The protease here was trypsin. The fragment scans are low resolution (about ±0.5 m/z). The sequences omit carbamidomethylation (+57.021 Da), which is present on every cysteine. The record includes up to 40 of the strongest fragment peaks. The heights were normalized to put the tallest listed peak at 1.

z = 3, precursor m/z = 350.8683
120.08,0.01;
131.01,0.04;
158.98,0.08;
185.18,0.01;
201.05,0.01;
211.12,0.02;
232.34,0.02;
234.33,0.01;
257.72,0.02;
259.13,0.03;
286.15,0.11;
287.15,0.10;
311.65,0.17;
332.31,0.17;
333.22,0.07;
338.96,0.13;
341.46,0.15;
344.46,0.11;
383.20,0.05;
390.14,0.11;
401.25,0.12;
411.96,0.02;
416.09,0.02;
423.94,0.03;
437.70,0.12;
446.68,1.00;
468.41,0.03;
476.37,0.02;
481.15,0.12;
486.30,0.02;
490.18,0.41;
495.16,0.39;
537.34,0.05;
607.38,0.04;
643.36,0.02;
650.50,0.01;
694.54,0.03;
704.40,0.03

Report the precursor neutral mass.
It is 1049.583 Da, since (m/z − 1.00728) × 3 gives that value.

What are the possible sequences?
  ASLK(+8.01)EIDTR(+10.01) [very high]

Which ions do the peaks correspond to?
286.15: y(2); 401.25: y(3); 257.72: y(4)^2; 643.36: y(5); 390.14: y(6)^2; 446.68: y(7)^2; 490.18: y(8)^2; 158.98: b(2); 537.34: b(5); 437.70: y(7)-H2O^2; 131.01: a(2)

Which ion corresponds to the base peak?
mz=446.68; ion=y(7)^2; description=the last 7 residues (LKEIDTR), charge 2+

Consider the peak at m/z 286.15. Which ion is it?
The annotation at m/z 286.15 is y(2), which stands for the last 2 residues (TR), charge 1+.

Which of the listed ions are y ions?
y2, y3, y4, y5, y6, y7 and y8.

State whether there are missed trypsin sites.
No, none.